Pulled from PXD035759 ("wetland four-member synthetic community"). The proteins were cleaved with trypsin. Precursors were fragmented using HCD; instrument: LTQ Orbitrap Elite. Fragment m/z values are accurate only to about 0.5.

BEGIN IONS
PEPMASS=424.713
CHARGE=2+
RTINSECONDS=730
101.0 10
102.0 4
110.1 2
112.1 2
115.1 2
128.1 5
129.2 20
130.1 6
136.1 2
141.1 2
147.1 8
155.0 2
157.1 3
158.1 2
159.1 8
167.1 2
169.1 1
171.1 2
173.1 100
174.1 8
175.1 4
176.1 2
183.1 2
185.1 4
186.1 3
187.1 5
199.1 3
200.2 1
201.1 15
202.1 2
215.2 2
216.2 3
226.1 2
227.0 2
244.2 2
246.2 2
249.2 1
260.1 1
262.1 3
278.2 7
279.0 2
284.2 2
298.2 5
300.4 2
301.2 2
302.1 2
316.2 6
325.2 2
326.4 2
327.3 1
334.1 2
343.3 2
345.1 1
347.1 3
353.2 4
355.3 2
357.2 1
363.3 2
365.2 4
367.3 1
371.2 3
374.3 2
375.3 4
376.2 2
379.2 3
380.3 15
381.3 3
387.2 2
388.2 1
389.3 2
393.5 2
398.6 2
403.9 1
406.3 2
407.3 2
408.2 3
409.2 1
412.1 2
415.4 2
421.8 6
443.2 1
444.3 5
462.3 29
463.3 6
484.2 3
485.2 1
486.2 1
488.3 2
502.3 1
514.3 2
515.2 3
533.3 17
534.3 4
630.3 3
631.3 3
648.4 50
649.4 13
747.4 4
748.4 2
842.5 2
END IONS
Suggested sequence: TVDAPSMK, 0.99
PTMs: none; Molecular formula: C35H61N9O13S; Intensity explained: 59%; Backbone bonds with an ion: 7 of 7; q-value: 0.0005; Source protein: Glyceraldehyde-3-phosphate dehydrogenase (Ccel_2275, B8I4V8); Position in protein: 186-193; Precursor neutral mass: 847.411 Da; Order not shown by the fragments: none
Fragment annotation: 129.2 = y1-H2O, 147.1 = y1, 173.1 = a2, 201.1 = b2, 278.2 = y2, 298.2 = b3-H2O, 316.2 = b3, 365.2 = y3, 444.3 = y4-H2O, 462.3 = y4, 463.3 = y4 isotope, 484.2 = b5, 533.3 = y5, 534.3 = y5 isotope, 630.3 = y6-H2O, 648.4 = y6, 649.4 = y6 isotope, 747.4 = y7, 748.4 = y7 isotope